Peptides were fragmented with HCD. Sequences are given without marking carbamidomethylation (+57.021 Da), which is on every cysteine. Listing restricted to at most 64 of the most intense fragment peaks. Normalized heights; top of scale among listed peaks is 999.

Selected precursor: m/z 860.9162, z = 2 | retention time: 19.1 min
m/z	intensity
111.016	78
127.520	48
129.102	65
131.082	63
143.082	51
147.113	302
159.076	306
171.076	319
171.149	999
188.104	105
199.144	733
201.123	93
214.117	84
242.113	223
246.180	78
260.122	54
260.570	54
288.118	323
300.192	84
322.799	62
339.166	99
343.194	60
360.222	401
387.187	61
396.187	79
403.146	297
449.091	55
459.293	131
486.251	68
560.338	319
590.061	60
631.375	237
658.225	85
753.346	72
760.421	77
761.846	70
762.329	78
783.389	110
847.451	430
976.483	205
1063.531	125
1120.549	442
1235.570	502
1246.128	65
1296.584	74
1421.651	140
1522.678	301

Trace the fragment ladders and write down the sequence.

The precursor has m/z 860.9162 and charge 2+, which gives a neutral mass of 1719.818 Da.

y series, reading in from the C-terminus, initial value water plus a proton (19.018):
y1 147.113: +128.095 = K
y2 246.180: +99.067 = V
y3 360.222: +114.042 = N
y4 459.293: +99.071 = V
y5 560.338: +101.045 = T
y6 631.375: +71.037 = A
y7 760.421: +129.046 = E
y8 847.451: +87.030 = S
y9 976.483: +129.032 = E
y10 1063.531: +87.048 = S
y11 1120.549: +57.018 = G
y12 1235.570: +115.021 = D
y 1421.651: +186.081 = a gap that fits W, or A + D, or E + G, or S + V (order open)
MH+ minus the last y ion: 299.17 = a gap that fits L/I + W (order open)

The b-ion series, read from the N-terminus, with a start of 1.007 (one proton):
b2 199.144: +198.137 = a gap consistent with V + V
b3 300.192: +101.048 = T
b5 486.251: +186.059 = a gap that fits A + D, or E + G (order open)

Together the steps give (198.137 Da)T(186.059 Da)DGSESEATVNVK, with each open stretch written as its mass.

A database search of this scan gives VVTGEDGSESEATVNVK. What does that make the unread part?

198.137 Da is VV, whose residues add up to 198.137.
186.059 Da is GE, whose residues add up to 186.064.
Its calculated mass is 1719.816 Da, and the precursor gives 1719.818.

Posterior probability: 0.99
Assigned peaks:
- 147.113: y1
- 246.180: y2
- 360.222: y3
- 459.293: y4
- 560.338: y5
- 631.375: y6
- 760.421: y7
- 847.451: y8
- 976.483: y9
- 1063.531: y10
- 1120.549: y11
- 1235.570: y12
- 1421.651: y14
- 1522.678: y15
- 761.846: y15 2+
- 199.144: b2
- 300.192: b3
- 486.251: b5
- 129.102: y1-H2O
- 343.194: y3-NH3
- 753.346: y15-NH3 2+
- 171.149: a2
- 131.082: int. TG-CO
- 159.076: int. TG
- 201.123: int. VT
- 214.117: int. VN
- 288.118: int. TGE
- 387.187: int. VTGE
- 403.146: int. TGED